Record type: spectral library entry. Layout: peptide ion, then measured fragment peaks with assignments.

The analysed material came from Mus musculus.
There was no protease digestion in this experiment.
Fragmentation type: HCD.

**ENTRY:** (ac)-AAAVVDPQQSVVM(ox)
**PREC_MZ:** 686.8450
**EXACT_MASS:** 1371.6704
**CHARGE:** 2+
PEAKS
120.081=47,122.028=31,129.103=42,130.050=57,136.062=39,136.076=26,143.118=24 internal AV-CO,145.061=50
147.092=267,159.092=24,162.022=51,166.054=284 y1,171.113=19 internal AV,177.033=28,179.049=186,183.150=22
184.074=124,184.170=56,185.093=492 b2,197.129=19,201.124=40 y2-CH4SO,211.144=27,226.119=116 internal PQ,228.135=130 a3
233.060=56,237.135=19,239.176=48,242.150=29 internal AAV,243.146=31,256.130=999 b3,258.109=20,259.093=20
265.122=239 y2,287.143=53,299.208=64,308.092=209,314.171=20 internal VVD,327.203=52 a4,340.151=19,354.178=213 internal PQQ
355.198=400 b4,357.214=120,359.101=144,423.199=40,441.210=41 internal PQQS,451.223=22 y4,454.267=38 b5,469.205=52 internal DPQQ
522.268=54,538.227=25,540.279=43 internal PQQSV,556.238=33,568.274=28,579.281=22 y5,637.295=78,639.347=41 internal PQQSVV
655.306=60,736.364=53,754.374=82,804.394=87 y7,853.443=38,919.420=27 y8,928.438=62,1013.479=29
Confidence: 99%

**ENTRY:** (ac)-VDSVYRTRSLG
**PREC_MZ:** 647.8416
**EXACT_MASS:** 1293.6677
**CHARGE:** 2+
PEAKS
114.092=145 a1,120.081=17,129.103=37,130.050=31,136.076=36 Imm-Y,142.086=141 b1,145.061=49,159.077=29
159.113=53 internal SV-CO,162.022=45,173.129=35 internal SL-CO,175.072=21 internal DS-CO,177.033=31,179.049=157,184.074=58,184.170=38
187.108=26 internal SV,189.124=35 y2,190.053=29,201.087=18,201.124=65 internal SL,203.066=19 internal DS,213.123=25,233.059=47
245.077=18,257.113=117 b2,261.127=68,284.124=34,303.137=17,308.091=160,316.150=42 a3,326.135=153 b3-H2O
340.158=31,344.145=102 b3,358.125=17,372.159=27,397.208=18,425.203=94 b4-H2O,426.738=18 y7++,432.257=19 y4
443.214=33 b4,471.228=17,500.189=23,510.268=101 b8++,510.784=22 y9-H2O++,519.789=999 y9++,533.304=77 y5,539.786=45
553.783=63 b9++,568.789=29 y10-NH3++,577.302=34 y10++,596.328=58,610.325=38 b10++,619.331=40,625.829=52,632.837=28
638.837=145 prec-H2O++,672.379=66 y6-NH3,762.378=25 b6,835.443=216 y7-NH3,934.511=43 y8-NH3,1021.543=36 y9-NH3,1089.533=39 b9-NH3,1136.570=61 y10-NH3
Confidence: 99%

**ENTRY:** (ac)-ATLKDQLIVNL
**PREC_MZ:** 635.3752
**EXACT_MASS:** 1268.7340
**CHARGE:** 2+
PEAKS
104.108=239,125.000=16,129.103=38,132.102=41 y1,141.102=15,166.087=35,169.097=22,179.049=52
183.113=14,184.074=999,184.170=14,185.165=18,186.124=15,187.108=70 a2,197.092=43 b2-H2O,200.140=70
211.108=27,212.092=114,213.160=21,214.119=178,215.103=63 b2,228.135=54 y2-H2O,229.119=202 y2-NH3,244.093=31
244.130=16,246.145=273 y2,258.111=19,282.182=75,291.196=24,293.212=30,300.192=29 a3,308.092=27
310.177=50 b3-H2O,327.203=23 y3-H2O,328.187=92 b3,345.214=63 y3,357.177=65 internal DQL,406.730=23 b7++,456.282=14 b4,463.272=16 b8++
468.246=21,470.262=36 internal DQLI,485.273=84 internal LKDQ,502.257=17,553.299=14 b5-H2O,571.310=45 b5,581.330=25,584.341=16
598.315=14,598.357=131,616.326=68,697.426=40,699.368=125 b6,699.404=66,711.441=23,784.458=22 a7
794.442=40 b7-H2O,812.452=184 b7,812.489=40,897.542=18 a8,907.526=22 b8-H2O,925.536=61 b8,1024.605=18 b9,1139.633=19
Confidence: 99%